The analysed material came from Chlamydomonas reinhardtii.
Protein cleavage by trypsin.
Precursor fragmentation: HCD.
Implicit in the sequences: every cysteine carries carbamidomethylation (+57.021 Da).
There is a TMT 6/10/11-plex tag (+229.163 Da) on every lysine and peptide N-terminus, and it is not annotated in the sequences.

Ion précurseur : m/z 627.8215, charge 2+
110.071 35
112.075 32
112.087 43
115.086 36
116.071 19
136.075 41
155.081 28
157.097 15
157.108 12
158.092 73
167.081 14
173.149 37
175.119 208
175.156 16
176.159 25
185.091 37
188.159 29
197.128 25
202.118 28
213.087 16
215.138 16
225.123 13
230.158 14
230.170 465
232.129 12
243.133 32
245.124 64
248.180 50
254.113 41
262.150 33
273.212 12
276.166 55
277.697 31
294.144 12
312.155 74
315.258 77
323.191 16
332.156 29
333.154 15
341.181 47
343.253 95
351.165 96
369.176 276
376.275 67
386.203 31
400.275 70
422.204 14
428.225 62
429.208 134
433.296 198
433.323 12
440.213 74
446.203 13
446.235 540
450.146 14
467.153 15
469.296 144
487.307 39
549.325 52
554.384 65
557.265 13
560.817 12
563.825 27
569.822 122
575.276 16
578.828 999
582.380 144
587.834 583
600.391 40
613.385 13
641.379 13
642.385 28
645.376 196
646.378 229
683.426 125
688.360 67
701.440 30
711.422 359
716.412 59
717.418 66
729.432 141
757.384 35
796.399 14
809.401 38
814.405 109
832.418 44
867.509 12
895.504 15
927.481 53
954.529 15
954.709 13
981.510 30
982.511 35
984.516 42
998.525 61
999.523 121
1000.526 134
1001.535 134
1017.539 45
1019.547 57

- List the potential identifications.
  1. LGS(+79.97)LEPSSR	near certain, 99%

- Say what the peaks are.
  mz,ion
578.828,prec-98^2
446.235,y4
230.170,intact tag
711.422,b5-98
175.119,y1
582.380,b4-98
469.296,b3-98
429.208,y4-17
814.405,y8-98
343.253,b1
315.258,a1
158.092,y1-17
400.275,b2
688.360,y6
245.124,y2-17
428.225,y4-18
112.087,imm. R-17
809.401,b5
185.091,int. PS
757.384,y7-98
262.150,y2
243.133,int. LE
332.156,y3-17
215.138,int. LE-28
575.276,y5
467.153,int. GS(+79.97)LE
895.504,b7-98
157.097,int. PS-28
167.081,int. PS-18
225.123,int. LE-18
557.265,y5-18
157.108,y1-18

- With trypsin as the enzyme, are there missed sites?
  It has none.

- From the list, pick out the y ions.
  y1, y2, y4, y5 and y6.